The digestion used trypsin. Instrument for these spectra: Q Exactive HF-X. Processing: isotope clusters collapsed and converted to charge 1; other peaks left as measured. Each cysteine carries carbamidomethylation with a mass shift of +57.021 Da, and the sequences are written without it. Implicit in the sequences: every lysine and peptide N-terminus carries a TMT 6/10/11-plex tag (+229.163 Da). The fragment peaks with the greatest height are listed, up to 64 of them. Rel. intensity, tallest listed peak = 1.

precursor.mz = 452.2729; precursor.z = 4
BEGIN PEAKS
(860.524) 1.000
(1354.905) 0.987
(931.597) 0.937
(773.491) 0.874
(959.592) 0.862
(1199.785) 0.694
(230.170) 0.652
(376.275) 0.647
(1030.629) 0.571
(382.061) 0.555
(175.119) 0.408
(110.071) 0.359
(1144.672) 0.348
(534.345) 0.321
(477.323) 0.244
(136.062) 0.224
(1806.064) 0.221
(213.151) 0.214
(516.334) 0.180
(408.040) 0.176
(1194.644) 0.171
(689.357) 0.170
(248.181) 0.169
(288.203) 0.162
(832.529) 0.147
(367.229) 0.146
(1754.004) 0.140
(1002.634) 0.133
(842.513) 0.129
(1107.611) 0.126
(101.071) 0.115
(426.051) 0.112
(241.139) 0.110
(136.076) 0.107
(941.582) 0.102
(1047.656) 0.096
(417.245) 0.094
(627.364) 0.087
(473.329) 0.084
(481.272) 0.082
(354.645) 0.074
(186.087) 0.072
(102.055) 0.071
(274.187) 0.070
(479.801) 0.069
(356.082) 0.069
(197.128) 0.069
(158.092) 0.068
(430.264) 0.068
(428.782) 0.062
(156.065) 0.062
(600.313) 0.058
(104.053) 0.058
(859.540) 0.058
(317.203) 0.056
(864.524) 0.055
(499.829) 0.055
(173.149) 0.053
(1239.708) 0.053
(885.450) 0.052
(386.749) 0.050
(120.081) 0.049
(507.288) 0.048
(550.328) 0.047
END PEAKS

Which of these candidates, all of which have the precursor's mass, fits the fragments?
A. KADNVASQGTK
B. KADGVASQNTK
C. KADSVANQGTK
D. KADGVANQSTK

C fits best. Matches (b and y ions) = 5 for A, 3 for B, 8 for C and 3 for D.

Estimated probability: 0.99
Interpreted peaks:
m/z 376.28: y1
m/z 477.32: y2
m/z 534.35: y3
m/z 773.49: b3
m/z 860.52: b4
m/z 959.59: b5
m/z 1030.63: b6
m/z 1144.67: b7
m/z 516.33: y3-H2O
m/z 842.51: b4-H2O
m/z 941.58: b5-H2O
m/z 832.53: a4
m/z 931.60: a5
m/z 1002.63: a6
m/z 1806.06: precursor
m/z 101.07: imm Q
m/z 230.17: whole tag